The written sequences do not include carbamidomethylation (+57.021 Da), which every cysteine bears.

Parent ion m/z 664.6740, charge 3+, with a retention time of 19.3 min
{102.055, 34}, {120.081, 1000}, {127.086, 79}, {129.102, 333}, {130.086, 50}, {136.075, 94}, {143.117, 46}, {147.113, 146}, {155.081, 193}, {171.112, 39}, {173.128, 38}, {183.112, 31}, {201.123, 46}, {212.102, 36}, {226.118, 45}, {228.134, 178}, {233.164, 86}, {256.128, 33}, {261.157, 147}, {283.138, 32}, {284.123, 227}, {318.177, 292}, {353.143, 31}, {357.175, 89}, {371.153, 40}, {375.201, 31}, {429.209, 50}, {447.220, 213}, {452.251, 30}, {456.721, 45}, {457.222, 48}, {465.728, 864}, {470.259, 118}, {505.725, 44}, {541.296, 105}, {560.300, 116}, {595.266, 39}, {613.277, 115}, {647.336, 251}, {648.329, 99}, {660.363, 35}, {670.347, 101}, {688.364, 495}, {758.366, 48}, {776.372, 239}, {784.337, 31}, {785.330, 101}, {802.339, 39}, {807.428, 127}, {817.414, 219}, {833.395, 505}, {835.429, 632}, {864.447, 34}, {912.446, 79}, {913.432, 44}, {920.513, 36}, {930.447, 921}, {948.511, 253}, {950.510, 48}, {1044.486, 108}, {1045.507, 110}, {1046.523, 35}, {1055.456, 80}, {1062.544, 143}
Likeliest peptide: (+42.01)-KGELAFFLNPGESLEGNK
Conf.: highly likely, 90%
PTMs: acetylation on the N-terminus; Elemental formula: C90H138N22O29; Theoretical neutral mass: 1991.0000 Da; Precursor mass error: +0.1 ppm; Bond coverage: 17 of 17; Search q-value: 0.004
Interpreted peaks:
{102.055, 34} <immonium E>, {120.081, 1000} <immonium F>, {127.086, 79} <internal-PG-CO>, {129.102, 333} <y1-H2O>, {130.086, 50} <y1-NH3>, {136.075, 94} <unassigned>, {143.117, 46} <a1>, {147.113, 146} <y1>, {155.081, 193} <internal-PG>, {171.112, 39} <b1>, {173.128, 38} <internal-SL-CO>, {183.112, 31} <internal-SL-H2O>, {201.123, 46} <internal-SL>, {212.102, 36} <internal-NP>, {226.118, 45} <unassigned>, {228.134, 178} <b2>, {233.164, 86} <unassigned>, {256.128, 33} <unassigned>, {261.157, 147} <y2>, {283.138, 32} <unassigned>, {284.123, 227} <internal-PGE>, {318.177, 292} <y3>, {353.143, 31} <unassigned>, {357.175, 89} <b3>, {371.153, 40} <internal-PGES>, {375.201, 31} <internal-FLN>, {429.209, 50} <y4-H2O>, {447.220, 213} <y4>, {452.251, 30} <b4-H2O>, {456.721, 45} <y9-H2O++>, {457.222, 48} <y9-NH3++>, {465.728, 864} <y9++>, {470.259, 118} <b4>, {505.725, 44} <unassigned>, {541.296, 105} <b5>, {560.300, 116} <y5>, {595.266, 39} <unassigned>, {613.277, 115} <internal-PGESLE>, {647.336, 251} <y6>, {648.329, 99} <unassigned>, {660.363, 35} <unassigned>, {670.347, 101} <b6-H2O>, {688.364, 495} <b6>, {758.366, 48} <y7-H2O>, {776.372, 239} <y7>, {784.337, 31} <unassigned>, {785.330, 101} <unassigned>, {802.339, 39} <unassigned>, {807.428, 127} <unassigned>, {817.414, 219} <b7-H2O>, {833.395, 505} <y8>, {835.429, 632} <b7>, {864.447, 34} <unassigned>, {912.446, 79} <y9-H2O>, {913.432, 44} <y9-NH3>, {920.513, 36} <a8>, {930.447, 921} <y9>, {948.511, 253} <b8>, {950.510, 48} <unassigned>, {1044.486, 108} <y10>, {1045.507, 110} <unassigned>, {1046.523, 35} <unassigned>, {1055.456, 80} <unassigned>, {1062.544, 143} <b9>

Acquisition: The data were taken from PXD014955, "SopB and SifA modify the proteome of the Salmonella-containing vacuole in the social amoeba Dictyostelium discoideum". The study covers Dictyostelium discoideum and Salmonella enterica subsp. enterica serovar Typhimurium str. 14028S. Sample details: fraction: gel slice 3. The protease here was trypsin. Acquisition: HCD on Q Exactive.